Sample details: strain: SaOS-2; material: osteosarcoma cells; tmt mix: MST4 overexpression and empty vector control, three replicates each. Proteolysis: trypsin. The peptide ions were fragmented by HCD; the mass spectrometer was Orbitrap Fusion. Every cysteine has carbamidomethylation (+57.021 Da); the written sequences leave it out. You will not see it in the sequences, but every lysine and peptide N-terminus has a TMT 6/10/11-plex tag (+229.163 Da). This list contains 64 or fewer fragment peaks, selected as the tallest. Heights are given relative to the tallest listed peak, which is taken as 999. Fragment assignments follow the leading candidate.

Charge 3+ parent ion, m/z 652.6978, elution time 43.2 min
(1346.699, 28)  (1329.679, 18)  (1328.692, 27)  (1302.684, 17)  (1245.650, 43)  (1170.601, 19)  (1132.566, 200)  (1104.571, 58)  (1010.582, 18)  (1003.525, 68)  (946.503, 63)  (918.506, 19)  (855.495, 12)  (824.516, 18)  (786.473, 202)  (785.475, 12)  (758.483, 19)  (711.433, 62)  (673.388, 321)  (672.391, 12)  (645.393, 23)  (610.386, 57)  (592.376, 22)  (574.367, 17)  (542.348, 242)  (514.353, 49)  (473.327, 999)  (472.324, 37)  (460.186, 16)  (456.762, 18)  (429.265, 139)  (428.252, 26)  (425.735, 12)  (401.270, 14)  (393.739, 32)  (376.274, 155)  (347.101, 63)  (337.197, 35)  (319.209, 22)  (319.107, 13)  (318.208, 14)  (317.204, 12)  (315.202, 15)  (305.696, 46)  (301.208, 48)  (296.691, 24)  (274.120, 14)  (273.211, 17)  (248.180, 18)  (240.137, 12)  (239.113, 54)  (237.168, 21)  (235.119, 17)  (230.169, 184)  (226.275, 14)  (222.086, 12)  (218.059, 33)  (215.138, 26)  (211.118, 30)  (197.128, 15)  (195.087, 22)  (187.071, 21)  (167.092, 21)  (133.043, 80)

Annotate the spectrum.
| m/z | ion |
|---|---|
| 133.043 | Imm-C(cam) |
| 187.071 | internal GE |
| 197.128 | internal IT-H2O |
| 211.118 | internal TH-CO |
| 215.138 | internal IT |
| 218.059 | internal CG |
| 230.169 | intact tag |
| 235.119 | internal HP |
| 237.168 | y2²⁺ |
| 239.113 | internal TH |
| 273.211 | a1 |
| 274.120 | internal LC |
| 301.208 | b1 |
| 305.696 | y3²⁺ |
| 347.101 | internal CGE |
| 376.274 | y1 |
| 401.270 | a2 |
| 429.265 | b2 |
| 460.186 | internal LCGE |
| 473.327 | y2 |
| 514.353 | a3 |
| 542.348 | b3 |
| 592.376 | y3-H2O |
| 610.386 | y3 |
| 645.393 | a4 |
| 673.388 | b4 |
| 711.433 | y4 |
| 758.483 | a5 |
| 786.473 | b5 |
| 824.516 | y5 |
| 918.506 | a6 |
| 946.503 | b6 |
| 1003.525 | b7 |
| 1010.582 | y7 |
| 1104.571 | a8 |
| 1132.566 | b8 |
| 1170.601 | y8 |
| 1245.650 | b9 |
| 1328.692 | b10-H2O |
| 1329.679 | b10-NH3 |
| 1346.699 | b10 |

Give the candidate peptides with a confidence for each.
AQIMLCGEITHPK
ID confidence: 0.99

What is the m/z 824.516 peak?
It is y5 at m/z 824.516: the last 5 residues (ITHPK), charge 1+.

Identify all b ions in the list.
b1, b2, b3, b4, b5, b6, b7, b8, b9 and b10.

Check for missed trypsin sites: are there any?
None.